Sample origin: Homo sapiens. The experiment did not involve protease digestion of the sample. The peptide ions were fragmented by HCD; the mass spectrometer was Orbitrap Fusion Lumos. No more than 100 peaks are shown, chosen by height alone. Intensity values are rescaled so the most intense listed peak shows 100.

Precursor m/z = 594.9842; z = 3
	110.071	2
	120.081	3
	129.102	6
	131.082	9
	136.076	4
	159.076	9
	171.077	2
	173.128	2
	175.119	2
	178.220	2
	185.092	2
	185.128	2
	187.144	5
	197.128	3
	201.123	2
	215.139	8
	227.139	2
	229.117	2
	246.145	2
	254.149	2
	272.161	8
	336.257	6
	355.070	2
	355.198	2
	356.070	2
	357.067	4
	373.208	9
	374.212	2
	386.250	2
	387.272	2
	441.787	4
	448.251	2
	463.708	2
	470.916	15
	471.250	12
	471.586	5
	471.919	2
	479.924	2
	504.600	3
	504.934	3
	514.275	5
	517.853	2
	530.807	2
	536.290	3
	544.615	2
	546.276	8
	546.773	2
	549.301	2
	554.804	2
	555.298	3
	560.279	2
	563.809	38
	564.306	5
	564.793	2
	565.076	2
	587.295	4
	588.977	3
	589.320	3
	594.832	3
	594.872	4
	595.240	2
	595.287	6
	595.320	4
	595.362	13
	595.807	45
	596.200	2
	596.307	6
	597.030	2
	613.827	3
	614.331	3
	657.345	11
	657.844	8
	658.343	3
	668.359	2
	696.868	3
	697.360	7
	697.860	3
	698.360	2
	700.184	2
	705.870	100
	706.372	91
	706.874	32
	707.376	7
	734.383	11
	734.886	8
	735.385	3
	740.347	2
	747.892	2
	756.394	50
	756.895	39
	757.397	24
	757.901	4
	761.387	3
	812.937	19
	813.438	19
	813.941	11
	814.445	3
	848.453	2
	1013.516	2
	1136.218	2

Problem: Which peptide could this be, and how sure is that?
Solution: {"SAITPSVSRTSFTSVSR": 0.99}

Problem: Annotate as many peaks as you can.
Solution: y1 at 175.119; y4 at 448.251; y5 at 549.301; y11^2 at 613.827; y12^2 at 657.345; y13^2 at 705.870; y14^2 at 756.394; y14^3 at 504.600; y15^2 at 812.937; y16^2 at 848.453; b2 at 159.076; b3 at 272.161; b4 at 373.208; y13-H2O^2 at 696.868; y13-NH3^2 at 697.360; b3-H2O at 254.149; b4-H2O at 355.198; a2 at 131.082; precursor-H2O^3 at 588.977; internal PS at 185.092; internal AI at 185.128; internal IT-CO at 187.144; internal IT-H2O at 197.128; internal IT at 215.139; imm(F) at 120.081; b4 isotope at 374.212; y14^3 isotope at 504.934; y11^2 isotope at 614.331; y12^2 isotope at 657.844; y12^2 2nd isotope at 658.343; y13-NH3^2 isotope at 697.860; y13-NH3^2 2nd isotope at 698.360; y13^2 isotope at 706.372; y13^2 2nd isotope at 706.874; y13^2 3rd isotope at 707.376; y14^2 isotope at 756.895; y14^2 2nd isotope at 757.397; y14^2 3rd isotope at 757.901; y15^2 isotope at 813.438; y15^2 2nd isotope at 813.941; y15^2 3rd isotope at 814.445